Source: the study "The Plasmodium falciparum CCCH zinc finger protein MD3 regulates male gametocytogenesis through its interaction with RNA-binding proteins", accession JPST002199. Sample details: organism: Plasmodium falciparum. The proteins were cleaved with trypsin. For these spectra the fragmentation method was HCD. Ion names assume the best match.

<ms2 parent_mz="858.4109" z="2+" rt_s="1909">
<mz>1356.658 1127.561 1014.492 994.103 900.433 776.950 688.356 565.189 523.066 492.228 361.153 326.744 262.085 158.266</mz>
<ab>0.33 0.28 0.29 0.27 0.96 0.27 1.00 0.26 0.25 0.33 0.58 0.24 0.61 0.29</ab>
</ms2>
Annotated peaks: 492.228 y4 | 688.356 y6 +PV | 900.433 y8 +PD | 1014.492 y9 +N | 1127.561 y10 +L | 262.085 b2 +M[+15.9949]N | 361.153 b3 +V
Possible sequences:
#1 M[+15.9949]NVDLLNPDPVEESK, probability 99%
Chemical formula: C72H118N18O28S | Mass error: -0.7 ppm | Share of listed intensity explained: 68% | Precursor neutral mass: 1714.807 Da | Order not fixed by the main ion series: M1-N2, D4-L5, P8-D9, P10-V11, E12-K15